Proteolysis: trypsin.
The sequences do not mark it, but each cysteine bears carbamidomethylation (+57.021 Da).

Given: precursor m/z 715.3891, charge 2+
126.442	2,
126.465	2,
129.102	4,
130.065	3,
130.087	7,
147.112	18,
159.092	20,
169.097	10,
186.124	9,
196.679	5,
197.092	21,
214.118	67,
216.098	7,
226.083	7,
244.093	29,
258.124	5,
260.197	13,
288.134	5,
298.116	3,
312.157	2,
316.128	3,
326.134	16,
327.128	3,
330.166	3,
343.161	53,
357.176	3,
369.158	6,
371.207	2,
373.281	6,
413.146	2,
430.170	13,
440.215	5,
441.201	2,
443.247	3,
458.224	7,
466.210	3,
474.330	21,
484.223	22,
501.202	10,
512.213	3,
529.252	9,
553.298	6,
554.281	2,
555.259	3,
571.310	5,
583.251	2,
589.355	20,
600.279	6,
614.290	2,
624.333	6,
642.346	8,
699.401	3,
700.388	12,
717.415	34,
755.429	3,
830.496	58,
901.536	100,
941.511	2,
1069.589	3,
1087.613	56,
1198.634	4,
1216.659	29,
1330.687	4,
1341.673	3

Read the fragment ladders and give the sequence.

For the precursor at m/z 715.3891 in charge state 2+, the neutral mass is 1428.764 Da.

Starting from water plus a proton (19.018), the y series reads from the C-terminus:
y1 147.112: +128.094 = K
y2 260.197: +113.085 = L/I
y3 373.281: +113.084 = L/I
y4 474.330: +101.049 = T
y5 589.355: +115.025 = D
y6 717.415: +128.060 = Q
y7 830.496: +113.081 = L/I
y8 901.536: +71.040 = A
y9 1087.613: +186.077 = W
y10 1216.659: +129.046 = E
y11 1330.687: +114.028 = N
The whole peptide (MH+) lies 99.08 above the last y ion, matching V

b series, read from the N-terminus, starting from a proton (1.007):
b2 214.118: +213.111 = perhaps G + R, or N + V (order unknown)
b3 343.161: +129.043 = E
b5 600.279: +257.118 = perhaps A + W, or E + K, or E + Q (order unknown)

The peptide comes out as VNEWALQDTLIK, calculated mass 1428.761 Da. Note that the steps do not separate L from I.

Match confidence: almost certain, 99%
Interpreted peaks: y8 at 901.536, b2 at 214.118, y7 at 830.496, y9 at 1087.613, b3 at 343.161, y6 at 717.415, y10 at 1216.659, internal NE at 244.093, b2-NH3 at 197.092, y4 at 474.330, immonium W at 159.092, y5 at 589.355, y1 at 147.112, b3-NH3 at 326.134, internal NEW at 430.170, y2 at 260.197, y6-NH3 at 700.388, a2 at 186.124, y1-NH3 at 130.087, internal NE-CO at 216.098, internal LQDT at 458.224, internal NE-H2O at 226.083, b5 at 600.279, y3 at 373.281, internal EW-CO at 288.134, internal WA at 258.124, y1-H2O at 129.102, y11 at 1330.687, b4-NH3 at 512.213, y6-H2O at 699.401, internal LQD at 357.176, internal DTL at 330.166, internal DTLI at 443.247, internal EW at 316.128, internal EW-H2O at 298.116, internal DTL-H2O at 312.157, internal WAL at 371.207, b5-NH3 at 583.251